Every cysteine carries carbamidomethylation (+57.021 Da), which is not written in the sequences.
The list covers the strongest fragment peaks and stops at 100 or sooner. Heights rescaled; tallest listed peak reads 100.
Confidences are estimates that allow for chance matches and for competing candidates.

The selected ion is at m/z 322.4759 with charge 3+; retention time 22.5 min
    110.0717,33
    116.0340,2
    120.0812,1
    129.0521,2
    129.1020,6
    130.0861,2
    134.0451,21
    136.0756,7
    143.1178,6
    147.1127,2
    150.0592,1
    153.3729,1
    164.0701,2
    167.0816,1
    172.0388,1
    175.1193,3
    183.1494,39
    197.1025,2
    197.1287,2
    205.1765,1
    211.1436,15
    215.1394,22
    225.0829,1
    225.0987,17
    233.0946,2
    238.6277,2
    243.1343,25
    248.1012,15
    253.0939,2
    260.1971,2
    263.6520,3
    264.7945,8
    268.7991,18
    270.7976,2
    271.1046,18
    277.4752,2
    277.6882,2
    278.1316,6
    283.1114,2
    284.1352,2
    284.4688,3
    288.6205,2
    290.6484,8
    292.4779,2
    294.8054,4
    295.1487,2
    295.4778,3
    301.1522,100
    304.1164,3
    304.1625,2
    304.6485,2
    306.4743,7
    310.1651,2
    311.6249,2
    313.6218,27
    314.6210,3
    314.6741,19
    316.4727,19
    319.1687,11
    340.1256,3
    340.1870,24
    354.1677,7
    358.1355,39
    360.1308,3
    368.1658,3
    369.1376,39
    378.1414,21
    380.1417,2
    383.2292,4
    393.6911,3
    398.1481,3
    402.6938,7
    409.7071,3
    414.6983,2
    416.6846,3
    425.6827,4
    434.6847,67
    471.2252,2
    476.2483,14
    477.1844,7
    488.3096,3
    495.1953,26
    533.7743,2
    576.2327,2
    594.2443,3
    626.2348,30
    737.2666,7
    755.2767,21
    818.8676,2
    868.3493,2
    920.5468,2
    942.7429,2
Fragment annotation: y(1) = 134.0451 | y(2) = 271.1046 | y(3) = 358.1355 | y(4) = 495.1953 | y(4) 2+ = 248.1012 | y(5) = 626.2348 | y(5) 2+ = 313.6218 | y(6) = 755.2767 | y(6) 2+ = 378.1414 | y(7) = 868.3493 | y(7) 2+ = 434.6847 | b(2) = 211.1436 | b(3) = 340.1870 | b(4) = 471.2252 | b(5) 2+ = 304.6485 | y(1)-H2O = 116.0340 | y(2)-H2O = 253.0939 | y(3)-H2O = 340.1256 | y(4)-H2O = 477.1844 | y(6)-H2O = 737.2666 | y(6)-H2O 2+ = 369.1376 | y(7)-H2O 2+ = 425.6827 | a(2) = 183.1494 | parent-H2O 3+ = 316.4727 | HS-CO internal = 197.1025 | IE-CO internal = 215.1394 | HS internal = 225.0987 | IE internal = 243.1343 | EMH-H2O internal = 380.1417 | EMH internal = 398.1481 | H immonium = 110.0717
Candidate sequences:
1. PIEMHSHD (confident)
Precursor error: -1.4 ppm; Matched intensity: 63%; Residues the ladder does not order: none

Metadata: The material is from Homo sapiens. Fragment ions were generated by HCD.